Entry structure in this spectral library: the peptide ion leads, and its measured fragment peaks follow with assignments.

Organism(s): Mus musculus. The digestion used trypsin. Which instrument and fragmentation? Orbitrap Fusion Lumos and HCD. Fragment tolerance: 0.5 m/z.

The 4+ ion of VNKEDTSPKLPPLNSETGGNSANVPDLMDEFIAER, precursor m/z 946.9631
129.3 , 128 / 159.2 , 78 / 175.2 , 126 <y1> / 183.3 , 69 / 185.2 , 92 / 186.2 , 121 <a2> / 211.3 , 120 / 213.2 , 212 / 214.3 , 99 / 226.2 , 112
228.3 , 70 / 244.2 , 95 / 304.3 , 66 <y2> / 312.3 , 56 / 326.3 , 184 / 327.3 , 58 / 342.3 , 83 <b3> / 375.4 , 152 <y3> / 422.4 , 41 / 426.5 , 42
457.4 , 49 / 471.4 , 53 / 488.4 , 108 <y4> / 489.5 , 47 <y4 isotope> / 543.2 , 56 / 557.1 , 137 <b10++> / 557.8 , 49 / 572.5 , 85 / 586.4 , 80 <b5> / 597.3 , 42
635.5 , 125 <y5> / 636.5 , 66 <y5 isotope> / 668.7 , 529 <y11++> / 669.7 , 322 / 670.7 , 65 / 687.5 , 60 <b6> / 716.8 , 158 / 717.7 , 235 / 722.9 , 128 <b21+++> / 723.6 , 138
764.5 , 163 <y6> / 779.1 , 126 / 817.6 , 149 <b24+++> / 818.3 , 171 / 876.5 , 141 / 879.5 , 296 <y7> / 880.5 , 177 <y7 isotope> / 881.5 , 100 / 926.8 , 102 / 953.8 , 95
954.7 , 125 <b18++> / 1010.4 , 286 <y8> / 1011.6 , 204 <y8 isotope> / 1040.3 , 162 <b20++> / 1084.7 , 114 / 1095.8 , 113 / 1096.8 , 116 / 1110.9 , 167 / 1112.7 , 185 <b10> / 1119.9 , 247
1167.7 , 189 / 1176.4 , 463 <b23++> / 1177.3 , 446 / 1212.4 , 122 / 1225.9 , 217 <b24++> / 1226.8 , 336 / 1238.6 , 139 <y10> / 1239.6 , 159 / 1240.6 , 124 / 1305.8 , 80
1335.7 , 999 <y11> / 1336.7 , 870 <y11 isotope> / 1337.7 , 610 / 1338.7 , 267 / 1339.7 , 92 / 1408.7 , 25 / 1417.8 , 22 <y12-NH3> / 1419.8 , 28 <b13> / 1434.7 , 31 <y12> / 1435.8 , 23 <y12 isotope>
1436.8 , 22 / 1520.0 , 19 / 1533.8 , 17 / 1546.6 , 20 / 1548.7 , 30 <y13> / 1549.8 , 34 <y29++> / 1550.8 , 26 / 1633.9 , 10 / 1662.2 , 12 / 1663.0 , 12
1664.9 , 11 / 1750.9 , 15 / 1751.9 , 10
Probability correct: 99%

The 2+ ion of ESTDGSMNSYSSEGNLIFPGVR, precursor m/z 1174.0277
129.1 , 263 / 130.1 , 64 / 136.1 , 88 <Imm-Y> / 171.1 , 70 / 175.1 , 207 <y1> / 187.1 , 134 / 201.1 , 55 / 204.1 , 103 / 244.1 , 61 / 254.2 , 57
272.2 , 57 / 274.1 , 73 <y2> / 300.2 , 115 <b3-H2O> / 327.2 , 82 / 331.3 , 100 <y3> / 332.3 , 68 / 343.3 , 60 / 397.3 , 57 / 411.3 , 69 <y4-NH3> / 428.3 , 999 <y4>
429.3 , 409 / 430.3 , 68 / 433.2 , 74 <b4> / 434.3 , 71 / 541.2 , 132 / 558.3 , 93 <y5-NH3> / 559.3 , 97 <b6-H2O> / 575.3 , 636 <y5> / 576.4 , 381 / 577.3 , 94
659.6 , 66 / 672.2 , 84 / 675.2 , 76 / 688.5 , 178 <y6> / 689.5 , 138 / 690.3 , 81 / 704.8 , 68 / 723.5 , 93 / 727.2 , 76 / 785.4 , 63
796.2 , 53 / 798.2 , 53 / 801.5 , 94 <y7> / 802.6 , 98 / 814.7 , 77 / 838.4 , 67 / 874.3 , 82 / 892.3 , 78 <b9-NH3> / 929.7 , 67 / 946.6 , 73
960.4 , 72 / 972.6 , 156 <y9> / 973.7 , 237 / 974.7 , 63 / 1012.7 , 74 / 1016.5 , 92 / 1037.5 , 76 / 1042.7 , 69 / 1044.6 , 84 / 1087.5 , 67
1116.6 , 89 / 1169.9 , 115 / 1188.7 , 154 <y11> / 1189.6 , 169 / 1234.3 , 57 / 1275.7 , 194 <y12> / 1276.7 , 394 / 1277.7 , 193 / 1278.8 , 103 / 1299.8 , 79
1300.9 , 66 / 1324.0 , 93 / 1325.7 , 60 / 1337.3 , 51 / 1374.9 , 56 / 1383.9 , 53 / 1431.6 , 55 / 1438.8 , 128 <y13> / 1439.8 , 219 / 1440.7 , 115
1445.7 , 66 / 1446.7 , 62 / 1508.8 , 41 <y14-NH3> / 1517.8 , 55 / 1525.8 , 48 <y14> / 1526.8 , 178 / 1527.9 , 87 / 1528.9 , 39 / 1617.9 , 38 / 1628.9 , 37
1639.8 , 51 <y15> / 1640.8 , 148 / 1641.8 , 90 / 1642.9 , 72 / 1712.2 , 22 / 1755.8 , 24 <b17-NH3> / 1771.9 , 79 / 1773.0 , 26 / 1773.9 , 36 / 1779.1 , 20
Probability correct: 99%